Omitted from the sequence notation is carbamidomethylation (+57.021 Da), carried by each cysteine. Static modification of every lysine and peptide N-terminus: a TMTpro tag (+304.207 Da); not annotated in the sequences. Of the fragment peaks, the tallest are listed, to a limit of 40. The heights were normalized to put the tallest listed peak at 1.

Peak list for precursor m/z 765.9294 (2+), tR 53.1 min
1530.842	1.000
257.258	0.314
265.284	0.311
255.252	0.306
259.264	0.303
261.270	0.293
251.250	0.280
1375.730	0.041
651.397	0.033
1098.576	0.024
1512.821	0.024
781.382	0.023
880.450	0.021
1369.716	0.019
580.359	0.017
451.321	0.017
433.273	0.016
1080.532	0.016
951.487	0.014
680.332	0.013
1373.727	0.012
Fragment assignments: 1530.842 (prec) | 651.397 (y3) | 1098.576 (y7) | 781.382 (b4) | 880.450 (b5) | 580.359 (y2) | 451.321 (y1) | 433.273 (b1) | 1080.532 (b7) | 951.487 (b6) | 680.332 (b3)
ID: QSCTVAEK
Match confidence: 0.90
Mods: only the fixed ones
Precursor error: +4.8 ppm
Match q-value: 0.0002
Precursor neutral mass: 1529.844 Da

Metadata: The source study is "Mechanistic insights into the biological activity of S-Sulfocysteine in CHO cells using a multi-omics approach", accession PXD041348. The sample was sourced from Cricetulus griseus. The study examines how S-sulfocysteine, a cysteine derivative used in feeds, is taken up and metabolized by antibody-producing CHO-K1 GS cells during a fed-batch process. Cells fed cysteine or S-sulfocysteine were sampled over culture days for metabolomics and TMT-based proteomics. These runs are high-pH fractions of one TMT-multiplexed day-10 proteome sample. Sample details: run type: fraction series; strain: CHO-K1 GS; material: cells; extract: tryptic peptides, high pH reversed-phase fraction; fraction: fraction 2. Proteolytic enzyme: trypsin. MS instrument: timsTOF Pro.